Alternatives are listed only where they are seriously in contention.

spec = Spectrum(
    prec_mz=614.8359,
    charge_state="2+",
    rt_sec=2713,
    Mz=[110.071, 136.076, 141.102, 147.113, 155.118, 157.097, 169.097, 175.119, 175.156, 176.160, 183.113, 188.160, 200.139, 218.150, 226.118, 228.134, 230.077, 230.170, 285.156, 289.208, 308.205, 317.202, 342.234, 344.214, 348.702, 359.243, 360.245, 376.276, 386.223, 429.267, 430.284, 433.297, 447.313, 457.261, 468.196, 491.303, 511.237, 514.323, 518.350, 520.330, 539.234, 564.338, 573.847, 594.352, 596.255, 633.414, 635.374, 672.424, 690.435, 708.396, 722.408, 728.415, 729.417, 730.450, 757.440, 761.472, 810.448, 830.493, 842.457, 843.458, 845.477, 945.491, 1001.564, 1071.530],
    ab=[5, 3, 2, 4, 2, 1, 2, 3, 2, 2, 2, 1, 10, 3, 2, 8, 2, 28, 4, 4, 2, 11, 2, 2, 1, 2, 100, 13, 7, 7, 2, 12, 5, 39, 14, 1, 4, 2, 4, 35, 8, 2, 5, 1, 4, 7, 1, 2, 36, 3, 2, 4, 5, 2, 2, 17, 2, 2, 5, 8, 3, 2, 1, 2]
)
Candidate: (tmt)-SC(triox)AGISGK(tmt), probability 90%
Molecular formula: C44[13C]8H91N11[15N]2O18S | Mass error: +3.1 ppm | Cleavages seen: 7 of 7 | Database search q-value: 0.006 | Precursor neutral mass: 1227.657 Da
Interpreted peaks: y1 at 376.276, y2 at 433.297, y3 at 520.330, y4 at 633.414, y5 at 690.435, y6 at 761.472, b1 at 317.202, b2 at 468.196, b3 at 539.234, b4 at 596.255, y4-H2O++ at 308.205, y5-H2O at 672.424, a1 at 289.208, a3 at 511.237, tag ion at 230.170

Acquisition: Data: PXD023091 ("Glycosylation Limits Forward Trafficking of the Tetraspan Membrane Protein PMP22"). Taxonomy: Homo sapiens. Proteolysis: trypsin. These are HCD spectra.